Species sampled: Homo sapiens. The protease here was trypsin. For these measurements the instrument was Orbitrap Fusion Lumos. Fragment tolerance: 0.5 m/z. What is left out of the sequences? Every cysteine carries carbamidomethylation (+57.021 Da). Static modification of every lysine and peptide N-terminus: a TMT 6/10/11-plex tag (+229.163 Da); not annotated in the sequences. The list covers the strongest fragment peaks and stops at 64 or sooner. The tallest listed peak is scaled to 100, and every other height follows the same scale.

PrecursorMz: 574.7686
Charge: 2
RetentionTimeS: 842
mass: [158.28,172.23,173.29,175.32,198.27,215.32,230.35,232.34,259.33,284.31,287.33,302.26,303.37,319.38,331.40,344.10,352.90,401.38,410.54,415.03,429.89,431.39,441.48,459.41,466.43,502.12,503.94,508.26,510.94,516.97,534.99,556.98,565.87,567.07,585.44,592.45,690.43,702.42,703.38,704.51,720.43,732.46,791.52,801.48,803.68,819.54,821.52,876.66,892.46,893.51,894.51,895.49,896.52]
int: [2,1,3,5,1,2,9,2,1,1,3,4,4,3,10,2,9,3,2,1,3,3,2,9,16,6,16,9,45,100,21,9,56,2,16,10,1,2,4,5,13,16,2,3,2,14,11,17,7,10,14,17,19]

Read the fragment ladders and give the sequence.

Taking the precursor at m/z 574.7686 with its charge of 2+, we get a neutral mass of 1147.523 Da.

The y-ion series, read from the C-terminus, with a start of 19.018 (water plus a proton):
y1 175.32: +156.30 = R
y2 232.34: +57.02 = G
y3 319.38: +87.04 = S
y4 466.43: +147.05 = F
Taking the last y ion from MH+ leaves 682.10 = an unresolved gap

b ladder as read from the N-terminus, with a proton (1.007) as the base:
b1 331.40: +330.39 = T with the terminal +229.16
b2 459.41: +128.01 = Q

Across the two ladders, b 459.41 to the complement of y 466.43: 223.70 = perhaps H + S (order unknown)

Combined: TQ<gap 223.70>FSGR. These steps give only the mass of each gap.

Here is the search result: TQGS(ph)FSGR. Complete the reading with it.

223.70 = GS(ph) (calculated 224.020)
Whole peptide: calculated 1147.523 Da, measured 1147.523.

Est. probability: 0.95
Identified fragments:
565.87,p-H2O(2+)
876.66,b7-H3PO4
585.44,b4-H3PO4
732.46,b5-H3PO4
466.43,y4
819.54,b6-H3PO4
720.43,y7-H3PO4
331.40,b1
592.45,y6-H3PO4
459.41,b2
175.32,y1
303.37,a1
302.26,y3-NH3
801.48,y7-NH3
319.38,y3
431.39,a2
215.32,y2-NH3
232.34,y2
158.28,y1-NH3